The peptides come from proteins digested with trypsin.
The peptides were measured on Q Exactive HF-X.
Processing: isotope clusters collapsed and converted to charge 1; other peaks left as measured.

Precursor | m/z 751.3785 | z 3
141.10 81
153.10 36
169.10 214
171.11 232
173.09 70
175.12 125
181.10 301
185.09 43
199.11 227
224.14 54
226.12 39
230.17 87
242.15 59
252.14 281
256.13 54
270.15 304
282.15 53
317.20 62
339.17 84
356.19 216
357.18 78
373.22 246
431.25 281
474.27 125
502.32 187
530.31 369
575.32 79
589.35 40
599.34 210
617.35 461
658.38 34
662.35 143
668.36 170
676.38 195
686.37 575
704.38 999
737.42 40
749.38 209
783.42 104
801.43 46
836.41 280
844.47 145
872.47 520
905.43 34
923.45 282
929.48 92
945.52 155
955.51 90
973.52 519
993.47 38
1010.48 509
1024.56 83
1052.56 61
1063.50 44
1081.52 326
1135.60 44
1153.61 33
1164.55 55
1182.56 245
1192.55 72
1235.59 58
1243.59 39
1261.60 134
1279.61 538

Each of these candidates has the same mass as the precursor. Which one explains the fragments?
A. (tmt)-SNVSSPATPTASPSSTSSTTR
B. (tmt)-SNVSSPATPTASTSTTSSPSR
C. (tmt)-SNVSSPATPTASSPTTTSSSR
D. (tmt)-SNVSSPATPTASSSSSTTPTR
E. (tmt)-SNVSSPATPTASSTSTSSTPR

D; (tmt)-SNVSSPATPTASSSSSTTPTR. Number of matched b and y ions: 14 for A, 14 for B, 15 for C, 20 for D and 16 for E.

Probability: 0.99
What each peak is: 141.10 -> internal PA-CO, 169.10 -> internal PA, 171.11 -> internal TP-CO, 173.09 -> internal AT, 175.12 -> y1, 181.10 -> internal TP-H2O, 185.09 -> internal SP, 199.11 -> internal TP, 230.17 -> tag ion, 252.14 -> internal PAT-H2O, 256.13 -> internal SPA, 270.15 -> internal PAT, 317.20 -> b1, 356.19 -> y3-NH3, 357.18 -> internal SPAT, 373.22 -> y3, 431.25 -> b2, 474.27 -> y4, 502.32 -> a3, 530.31 -> b3, 575.32 -> y5, 589.35 -> a4, 599.34 -> b4-H2O, 617.35 -> b4, 662.35 -> y6, 676.38 -> a5, 686.37 -> b5-H2O, 704.38 -> b5, 749.38 -> y7, 783.42 -> b6-H2O, 801.43 -> b6, 836.41 -> y8, 844.47 -> a7, 872.47 -> b7, 905.43 -> y9-H2O, 923.45 -> y9, 945.52 -> a8, 955.51 -> b8-H2O, 973.52 -> b8, 1010.48 -> y10, 1052.56 -> b9-H2O, 1063.50 -> y11-H2O, 1081.52 -> y11, 1153.61 -> b10-H2O, 1164.55 -> y12-H2O, 1182.56 -> y12, 1261.60 -> y13-H2O, 1279.61 -> y13